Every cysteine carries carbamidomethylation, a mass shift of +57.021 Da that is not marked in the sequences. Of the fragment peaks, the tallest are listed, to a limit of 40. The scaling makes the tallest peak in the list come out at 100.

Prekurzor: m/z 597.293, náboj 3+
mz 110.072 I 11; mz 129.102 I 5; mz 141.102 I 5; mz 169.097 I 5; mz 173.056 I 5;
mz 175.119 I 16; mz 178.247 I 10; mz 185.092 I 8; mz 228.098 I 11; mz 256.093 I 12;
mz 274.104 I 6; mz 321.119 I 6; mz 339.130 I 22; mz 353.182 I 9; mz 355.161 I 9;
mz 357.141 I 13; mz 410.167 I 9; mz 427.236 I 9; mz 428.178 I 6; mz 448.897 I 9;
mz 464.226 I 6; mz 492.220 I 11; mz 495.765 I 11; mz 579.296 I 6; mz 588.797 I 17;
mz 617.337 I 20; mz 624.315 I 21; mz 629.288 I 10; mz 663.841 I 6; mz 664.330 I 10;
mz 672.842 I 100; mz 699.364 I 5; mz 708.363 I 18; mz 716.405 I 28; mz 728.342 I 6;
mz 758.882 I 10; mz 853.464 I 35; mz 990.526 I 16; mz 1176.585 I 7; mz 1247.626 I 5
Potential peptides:
* N(deam)GTTAPAGEHHVNQTVR [98%]
PTMs: deamidation on N1; Cleavages seen: 11 of 16; Order not fixed by the main ion series: N1-G2, G8-E9, N13-V16
Fragment ions: y1 at 175.119, y5 at 617.337, y6 at 716.405, y7 at 853.464, y7^2 at 427.236, y8 at 990.526, y8^2 at 495.765, y10 at 1176.585, y10^2 at 588.797, y11 at 1247.626, y11^2 at 624.315, y12^2 at 672.842, y13^2 at 708.363, y14^2 at 758.882, b2 at 173.056, b3 at 274.104, y12-H2O^2 at 663.841, y12-NH3^2 at 664.330, b3-H2O at 256.093, b4-H2O at 357.141, b5-H2O at 428.178, int(AP-CO) at 141.102, int(AP) at 169.097, int(PAGE) at 355.161, int(PAGEH) at 492.220, Imm-H at 110.072

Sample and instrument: In terms of species, the sample is from Moorella thermoacetica ATCC 39073. The enzyme used for digestion was trypsin. Instrument: Orbitrap Fusion Lumos; fragmentation: HCD.